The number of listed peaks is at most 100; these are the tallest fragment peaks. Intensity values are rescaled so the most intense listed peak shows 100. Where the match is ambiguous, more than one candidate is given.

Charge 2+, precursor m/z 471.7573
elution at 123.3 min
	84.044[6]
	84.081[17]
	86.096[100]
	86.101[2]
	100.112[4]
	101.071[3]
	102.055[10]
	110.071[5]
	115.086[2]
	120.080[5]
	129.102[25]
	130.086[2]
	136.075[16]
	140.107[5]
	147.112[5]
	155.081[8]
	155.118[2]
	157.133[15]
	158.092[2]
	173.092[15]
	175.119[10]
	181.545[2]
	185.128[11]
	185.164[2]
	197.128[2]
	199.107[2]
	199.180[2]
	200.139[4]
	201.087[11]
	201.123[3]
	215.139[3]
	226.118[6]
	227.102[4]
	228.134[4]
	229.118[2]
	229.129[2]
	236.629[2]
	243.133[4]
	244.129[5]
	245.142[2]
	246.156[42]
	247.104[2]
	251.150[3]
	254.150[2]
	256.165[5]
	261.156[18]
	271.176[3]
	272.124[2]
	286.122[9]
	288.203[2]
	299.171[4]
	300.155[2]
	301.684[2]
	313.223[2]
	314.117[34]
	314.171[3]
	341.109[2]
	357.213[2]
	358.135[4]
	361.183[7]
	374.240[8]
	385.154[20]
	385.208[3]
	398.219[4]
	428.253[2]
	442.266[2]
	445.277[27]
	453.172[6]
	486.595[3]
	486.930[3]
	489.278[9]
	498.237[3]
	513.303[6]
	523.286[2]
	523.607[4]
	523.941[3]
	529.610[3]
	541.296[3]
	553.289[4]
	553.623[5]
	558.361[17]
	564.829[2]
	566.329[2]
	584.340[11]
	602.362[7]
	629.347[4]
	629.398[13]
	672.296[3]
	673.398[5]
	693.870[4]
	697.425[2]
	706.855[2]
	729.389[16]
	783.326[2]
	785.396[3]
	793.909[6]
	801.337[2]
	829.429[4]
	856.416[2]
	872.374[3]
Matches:
#1 C(+39.99)GLALALNK | fair, 70%
#2 something unlisted | speculative, 30%
Measured neutral mass: 941.500 Da
Assignments: 84.081 immonium K-NH3; 86.096 immonium L/I; 129.102 y1-H2O; 130.086 y1-NH3; 147.112 y1; 244.129 y2-NH3; 256.165 internal ALA; 261.156 y2; 286.122 a3; 299.171 internal ALN; 314.117 b3; 357.213 y3-NH3; 374.240 y3; 385.154 b4; 428.253 y4-NH3; 445.277 y4; 498.237 b5; 558.361 y5; 629.398 y6

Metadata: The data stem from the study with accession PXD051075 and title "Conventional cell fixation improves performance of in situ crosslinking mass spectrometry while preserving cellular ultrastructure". The study covers Escherichia coli and Homo sapiens. Conditions of this sample: strain: A549; material: cells; treatment: 4% formaldehyde fixation; dose: 1 mM labeling reagent; time: 30 min labeling; medium: Ham's F-12K with 10% FBS. The enzyme used for digestion was trypsin. Data were collected with HCD fragmentation on Orbitrap Eclipse.